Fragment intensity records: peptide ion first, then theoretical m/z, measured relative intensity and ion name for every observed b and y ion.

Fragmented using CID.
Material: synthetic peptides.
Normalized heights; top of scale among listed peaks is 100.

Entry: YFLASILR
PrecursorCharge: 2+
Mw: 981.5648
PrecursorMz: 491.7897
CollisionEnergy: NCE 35
mz: 175.119, int: 4 (y1);
mz: 288.203, int: 5 (y2);
mz: 311.139, int: 58 (b2);
mz: 336.724, int: 3 (y6^2+);
mz: 401.287, int: 12 (y3);
mz: 410.258, int: 3 (y7^2+);
mz: 424.223, int: 29 (b3);
mz: 488.319, int: 5 (y4);
mz: 559.356, int: 46 (y5);
mz: 582.292, int: 2 (b5);
mz: 672.440, int: 100 (y6);
mz: 695.376, int: 1 (b6);
mz: 819.509, int: 4 (y7)

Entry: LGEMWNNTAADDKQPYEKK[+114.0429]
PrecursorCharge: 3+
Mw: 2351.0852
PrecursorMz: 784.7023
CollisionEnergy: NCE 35
mz: 261.156, int: 3 (y1);
mz: 300.155, int: 8 (b3);
mz: 389.251, int: 12 (y2);
mz: 431.196, int: 6 (b4);
mz: 453.738, int: 3 (y6^2+);
mz: 518.293, int: 10 (y3);
mz: 575.299, int: 13 (y8^2+);
mz: 617.275, int: 5 (b5);
mz: 632.812, int: 10 (y9^2+);
mz: 668.331, int: 12 (y10^2+);
mz: 681.357, int: 4 (y4);
mz: 703.849, int: 14 (y11^2+);
mz: 723.820, int: 4 (b13^2+);
mz: 731.318, int: 9 (b6);
mz: 754.373, int: 13 (y12^2+);
mz: 778.409, int: 10 (y5);
mz: 811.394, int: 15 (y13^2+);
mz: 836.375, int: 2 (b15^2+);
mz: 845.361, int: 3 (b7);
mz: 868.416, int: 49 (y14^2+);
mz: 906.468, int: 5 (y6);
mz: 917.907, int: 2 (b16^2+);
mz: 946.409, int: 2 (b8);
mz: 961.456, int: 100 (y15^2+);
mz: 982.428, int: 4 (b17^2+);
mz: 1017.446, int: 4 (b9);
mz: 1026.976, int: 55 (y16^2+);
mz: 1034.563, int: 4 (y7);
mz: 1046.476, int: 2 (b18^2+);
mz: 1088.483, int: 2 (b10);
mz: 1091.497, int: 11 (y17^2+);
mz: 1120.008, int: 26 (y18^2+);
mz: 1149.590, int: 1 (y8);
mz: 1203.510, int: 4 (b11);
mz: 1446.632, int: 2 (b13)

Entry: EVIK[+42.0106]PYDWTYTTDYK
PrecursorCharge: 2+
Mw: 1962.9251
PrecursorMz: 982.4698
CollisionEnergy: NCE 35
mz: 310.176, int: 1 (y2);
mz: 512.308, int: 8 (b4);
mz: 526.251, int: 1 (y4);
mz: 627.298, int: 3 (y5);
mz: 726.820, int: 3 (y11^2+);
mz: 772.424, int: 1 (b6);
mz: 790.362, int: 4 (y6);
mz: 811.872, int: 29 (y12^2+);
mz: 868.414, int: 12 (y13^2+);
mz: 887.451, int: 1 (b7);
mz: 891.409, int: 4 (y7);
mz: 1073.530, int: 2 (b8);
mz: 1077.489, int: 6 (y8);
mz: 1174.578, int: 1 (b9);
mz: 1192.516, int: 5 (y9);
mz: 1337.641, int: 1 (b10);
mz: 1355.579, int: 2 (y10);
mz: 1452.632, int: 100 (y11);
mz: 1622.737, int: 5 (y12);
mz: 1654.764, int: 1 (b13)

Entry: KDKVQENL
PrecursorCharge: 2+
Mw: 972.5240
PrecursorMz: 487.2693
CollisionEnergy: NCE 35
mz: 244.129, int: 13 (b2);
mz: 246.145, int: 14 (y2);
mz: 364.701, int: 7 (b6^2+);
mz: 365.708, int: 6 (y6^2+);
mz: 372.224, int: 9 (b3);
mz: 375.187, int: 8 (y3);
mz: 421.722, int: 100 (b7^2+);
mz: 423.222, int: 19 (y7^2+);
mz: 471.293, int: 17 (b4);
mz: 503.246, int: 8 (y4);
mz: 599.351, int: 24 (b5);
mz: 602.314, int: 4 (y5);
mz: 728.394, int: 22 (b6);
mz: 730.409, int: 16 (y6);
mz: 842.437, int: 3 (b7);
mz: 845.436, int: 39 (y7)

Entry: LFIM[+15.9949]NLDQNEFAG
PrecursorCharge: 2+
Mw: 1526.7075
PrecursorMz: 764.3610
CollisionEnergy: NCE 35
mz: 261.160, int: 13 (b2);
mz: 294.145, int: 15 (y3);
mz: 374.244, int: 15 (b3);
mz: 423.187, int: 5 (y4);
mz: 521.279, int: 21 (b4);
mz: 537.230, int: 18 (y5);
mz: 635.322, int: 18 (b5);
mz: 665.289, int: 15 (y6);
mz: 748.406, int: 100 (b6);
mz: 780.316, int: 49 (y7);
mz: 863.433, int: 15 (b7);
mz: 893.400, int: 10 (y8);
mz: 991.492, int: 28 (b8);
mz: 1007.443, int: 21 (y9);
mz: 1105.535, int: 13 (b9);
mz: 1154.478, int: 15 (y10);
mz: 1234.577, int: 87 (b10);
mz: 1381.646, int: 13 (b11)

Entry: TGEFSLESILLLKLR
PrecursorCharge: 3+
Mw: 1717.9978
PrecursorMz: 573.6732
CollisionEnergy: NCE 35
mz: 288.119, int: 9 (b3);
mz: 416.298, int: 3 (y3);
mz: 435.187, int: 6 (b4);
mz: 478.337, int: 8 (y8^2+);
mz: 522.219, int: 2 (b5);
mz: 529.382, int: 5 (y4);
mz: 542.858, int: 11 (y9^2+);
mz: 599.400, int: 15 (y10^2+);
mz: 635.304, int: 1 (b6);
mz: 642.916, int: 55 (y11^2+);
mz: 716.408, int: 100 (b13^2+);
mz: 755.550, int: 2 (y6);
mz: 764.346, int: 1 (b7);
mz: 772.950, int: 5 (b14^2+);
mz: 780.972, int: 52 (y13^2+);
mz: 809.482, int: 21 (y14^2+)

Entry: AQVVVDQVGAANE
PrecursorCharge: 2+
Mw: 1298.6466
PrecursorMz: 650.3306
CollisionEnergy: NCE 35
mz: 200.103, int: 4 (b2);
mz: 262.103, int: 10 (y2);
mz: 299.171, int: 16 (b3);
mz: 333.140, int: 10 (y3);
mz: 398.240, int: 24 (b4);
mz: 404.178, int: 4 (y4);
mz: 461.199, int: 34 (y5);
mz: 497.308, int: 75 (b5);
mz: 560.267, int: 17 (y6);
mz: 612.335, int: 12 (b6);
mz: 688.326, int: 12 (y7);
mz: 740.394, int: 15 (b7);
mz: 803.353, int: 100 (y8);
mz: 839.462, int: 57 (b8);
mz: 896.484, int: 6 (b9);
mz: 902.421, int: 30 (y9);
mz: 967.521, int: 27 (b10);
mz: 1001.490, int: 12 (y10);
mz: 1038.558, int: 25 (b11);
mz: 1100.558, int: 1 (y11);
mz: 1152.601, int: 6 (b12)

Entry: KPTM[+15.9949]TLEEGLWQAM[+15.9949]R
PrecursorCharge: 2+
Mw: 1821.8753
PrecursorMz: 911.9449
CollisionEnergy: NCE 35
mz: 707.329, int: 9 (y5);
mz: 817.412, int: 9 (b7);
mz: 820.413, int: 5 (y6);
mz: 847.897, int: 100 (y14^2+);
mz: 877.435, int: 18 (y7);
mz: 946.455, int: 9 (b8);
mz: 1006.477, int: 9 (y8);
mz: 1135.520, int: 9 (y9);
mz: 1248.604, int: 5 (y10);
mz: 1349.652, int: 5 (y11);
mz: 1597.735, int: 5 (y13)

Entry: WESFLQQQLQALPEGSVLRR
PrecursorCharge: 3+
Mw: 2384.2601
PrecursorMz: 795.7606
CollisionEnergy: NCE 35
mz: 316.129, int: 7 (b2);
mz: 344.217, int: 2 (y6^2+);
mz: 403.161, int: 4 (b3);
mz: 457.264, int: 9 (y8^2+);
mz: 513.806, int: 8 (y9^2+);
mz: 549.325, int: 6 (y10^2+);
mz: 550.230, int: 2 (b4);
mz: 613.354, int: 5 (y11^2+);
mz: 630.405, int: 1 (y5);
mz: 663.314, int: 3 (b5);
mz: 669.896, int: 9 (y12^2+);
mz: 687.426, int: 3 (y6);
mz: 733.926, int: 11 (y13^2+);
mz: 861.984, int: 36 (y15^2+);
mz: 918.526, int: 26 (y16^2+);
mz: 919.431, int: 8 (b7);
mz: 992.060, int: 22 (y17^2+);
mz: 1026.605, int: 1 (y9);
mz: 1035.576, int: 100 (y18^2+);
mz: 1047.489, int: 2 (b8);
mz: 1100.098, int: 3 (y19^2+);
mz: 1106.081, int: 3 (b19^2+);
mz: 1160.573, int: 1 (b9)